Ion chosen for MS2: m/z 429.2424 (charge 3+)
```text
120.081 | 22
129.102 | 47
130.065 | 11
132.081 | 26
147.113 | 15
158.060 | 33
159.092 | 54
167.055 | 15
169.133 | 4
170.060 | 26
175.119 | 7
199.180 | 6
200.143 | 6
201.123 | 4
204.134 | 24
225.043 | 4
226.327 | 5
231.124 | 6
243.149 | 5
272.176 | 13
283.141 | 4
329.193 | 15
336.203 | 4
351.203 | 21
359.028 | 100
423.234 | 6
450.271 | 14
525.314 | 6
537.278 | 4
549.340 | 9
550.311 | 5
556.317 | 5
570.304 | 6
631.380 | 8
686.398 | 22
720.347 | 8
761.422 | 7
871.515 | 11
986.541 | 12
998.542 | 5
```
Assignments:
* 120.081 = F immonium
* 129.102 = y1-H2O+
* 147.113 = y1+
* 159.092 = W immonium
* 204.134 = y2+
* 272.176 = a2+
* 336.203 = HVV internal
* 351.203 = y3+
* 423.234 = parent-H2O+++
* 450.271 = y4+
* 549.340 = y5+
* 570.304 = b10++
* 686.398 = y6+
* 720.347 = b6-NH3+
* 871.515 = y8+
* 986.541 = y9+
First choice: WLDGKHVVFGK
Probability: 0.90
Modifications: none; Intensity explained: 48%; Measured neutral mass: 1284.705 Da

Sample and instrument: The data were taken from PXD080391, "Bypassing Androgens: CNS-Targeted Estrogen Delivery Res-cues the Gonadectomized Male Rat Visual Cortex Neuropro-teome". The biological source of the sample is Rattus norvegicus. Sample details: strain: Brown Norway; material: visual cortex; treatment: orchiectomy. The proteins were cleaved with trypsin. The peptides were measured on Orbitrap Exploris 480.